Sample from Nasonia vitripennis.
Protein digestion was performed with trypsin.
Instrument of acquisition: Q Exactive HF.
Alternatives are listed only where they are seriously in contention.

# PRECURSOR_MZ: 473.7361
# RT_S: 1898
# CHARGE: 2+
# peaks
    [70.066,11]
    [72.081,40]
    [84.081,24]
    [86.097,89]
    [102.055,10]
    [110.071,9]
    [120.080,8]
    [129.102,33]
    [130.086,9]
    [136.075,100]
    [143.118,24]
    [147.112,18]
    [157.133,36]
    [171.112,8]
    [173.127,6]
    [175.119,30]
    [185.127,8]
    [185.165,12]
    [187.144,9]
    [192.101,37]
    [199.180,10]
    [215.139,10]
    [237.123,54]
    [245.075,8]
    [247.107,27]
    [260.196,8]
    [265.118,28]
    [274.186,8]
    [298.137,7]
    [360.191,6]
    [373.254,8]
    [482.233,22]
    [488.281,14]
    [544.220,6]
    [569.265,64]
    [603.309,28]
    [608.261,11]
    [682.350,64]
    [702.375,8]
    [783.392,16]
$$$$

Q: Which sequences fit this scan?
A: {"YTLSGSYR": "almost certain, 99%"}

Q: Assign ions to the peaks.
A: 175.119 (y1); 482.233 (y4); 569.265 (y5); 682.350 (y6); 783.392 (y7); 265.118 (b2); 247.107 (b2-H2O); 360.191 (b3-H2O); 237.123 (a2); 187.144 (internal TL-CO); 215.139 (internal TL); 86.097 (L/I immonium); 136.075 (Y immonium)

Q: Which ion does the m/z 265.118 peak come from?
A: The signal at m/z 265.118 corresponds to b2, namely the first 2 residues (YT), charge 1+.

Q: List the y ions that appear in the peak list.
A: y1, y4, y5, y6 and y7.